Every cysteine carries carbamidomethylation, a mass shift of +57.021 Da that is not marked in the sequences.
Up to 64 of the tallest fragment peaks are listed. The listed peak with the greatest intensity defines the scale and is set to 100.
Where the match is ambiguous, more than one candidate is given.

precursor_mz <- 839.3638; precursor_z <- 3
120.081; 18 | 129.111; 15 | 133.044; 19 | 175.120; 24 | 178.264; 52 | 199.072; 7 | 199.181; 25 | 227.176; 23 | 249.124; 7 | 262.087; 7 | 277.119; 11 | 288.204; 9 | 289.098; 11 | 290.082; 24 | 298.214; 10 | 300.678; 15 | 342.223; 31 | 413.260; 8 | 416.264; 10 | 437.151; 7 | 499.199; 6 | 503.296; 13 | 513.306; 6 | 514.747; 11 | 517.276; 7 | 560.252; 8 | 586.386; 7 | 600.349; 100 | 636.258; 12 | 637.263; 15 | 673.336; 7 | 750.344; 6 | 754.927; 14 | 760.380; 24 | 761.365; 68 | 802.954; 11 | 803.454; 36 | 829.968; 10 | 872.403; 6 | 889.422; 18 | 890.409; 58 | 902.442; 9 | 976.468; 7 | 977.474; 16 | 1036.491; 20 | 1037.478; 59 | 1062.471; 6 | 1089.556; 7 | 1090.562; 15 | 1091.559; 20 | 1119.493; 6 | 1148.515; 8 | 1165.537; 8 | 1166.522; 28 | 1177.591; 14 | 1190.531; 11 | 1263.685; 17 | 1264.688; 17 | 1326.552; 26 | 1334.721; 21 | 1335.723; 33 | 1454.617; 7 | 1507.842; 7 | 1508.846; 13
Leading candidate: unassigned

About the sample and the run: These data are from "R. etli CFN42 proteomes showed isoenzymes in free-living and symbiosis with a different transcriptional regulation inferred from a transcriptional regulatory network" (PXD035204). In terms of species, the sample is from Rhizobium etli CFN 42. Sample conditions: strain: CFN42; material: bacteroids from root nodules; setting: symbiosis with Phaseolus vulgaris; time: 18 days post-inoculation. Digestion was done with trypsin. Note that the data were acquired on LTQ with HCD fragmentation.